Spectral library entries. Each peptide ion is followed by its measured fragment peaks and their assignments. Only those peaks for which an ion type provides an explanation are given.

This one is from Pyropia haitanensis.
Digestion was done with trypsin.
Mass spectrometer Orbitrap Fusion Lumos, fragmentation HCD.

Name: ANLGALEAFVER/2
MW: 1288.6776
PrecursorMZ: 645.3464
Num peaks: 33
120.081 2 imm F
157.134 1 int. AL-CO
158.093 4 a2
169.060 12 b2-NH3
171.112 5 int. LG
175.119 13 y1
185.129 2 int. AL
186.087 49 b2
187.093 2 b2 M+1
200.139 5 int. NL-CO
228.136 5 int. NL
242.150 8 int. LGA
281.163 2 b3-H2O
282.149 2 b3-NH3
287.133 2 y2-NH3
299.171 5 b3
304.163 4 y2
339.168 17 b4-NH3
356.194 7 b4
376.186 2 int. FVE
399.233 3 a5
403.232 6 y3
410.206 8 b5-NH3
427.232 5 b5
523.285 3 b6-NH3
550.298 11 y4
621.336 31 y5
732.376 4 y6-H2O
750.378 53 y6
863.463 54 y7
934.501 32 y8
991.522 100 y9
1104.606 23 y10
Confidence: 99%

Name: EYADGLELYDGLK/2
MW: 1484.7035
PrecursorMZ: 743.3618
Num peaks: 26
129.102 7 y1-H2O
130.086 6 y1-NH3
136.076 36 imm Y
143.117 7 int. GL-CO
147.112 12 y1
171.113 6 int. GL
187.073 6 int. AD
244.093 21 int. ADG
265.119 100 a2
275.105 17 b2-H2O
286.143 7 int. DGL
293.115 20 b2
317.219 33 y3
336.119 7 int. YDG
346.143 14 b3-H2O
432.245 21 y4
518.194 17 b5-H2O
595.312 40 y5
708.396 37 y6
819.425 14 y7-H2O
837.438 61 y7
950.528 17 y8
1007.546 46 y9
1122.570 57 y10
1175.602 9 y11-H2O
1193.606 60 y11
Confidence: 99%

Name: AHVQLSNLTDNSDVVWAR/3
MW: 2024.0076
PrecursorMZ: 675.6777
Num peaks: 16
175.120 36 y1
209.104 50 b2
246.153 20 y2
432.237 59 y3
436.229 27 b4
531.306 65 y4
630.379 62 y5
732.379 27 b7-H2O
750.387 100 b7
832.416 43 y7
863.468 87 b8
946.469 55 y8
947.489 30 b9-NH3
1061.508 73 y9
1062.514 77 b10-NH3
1162.560 50 y10
Confidence: 99%

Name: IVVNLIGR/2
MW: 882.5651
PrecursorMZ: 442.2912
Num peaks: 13
175.119 10 y1
185.164 53 a2
213.159 26 b2
214.118 5 int. VN
232.139 6 y2
327.203 12 int. VNL
328.200 5 y3-NH3
345.226 9 y3
458.303 8 y4
555.331 7 y5-NH3
572.353 33 y5
671.422 100 y6
770.497 19 y7
Confidence: 99%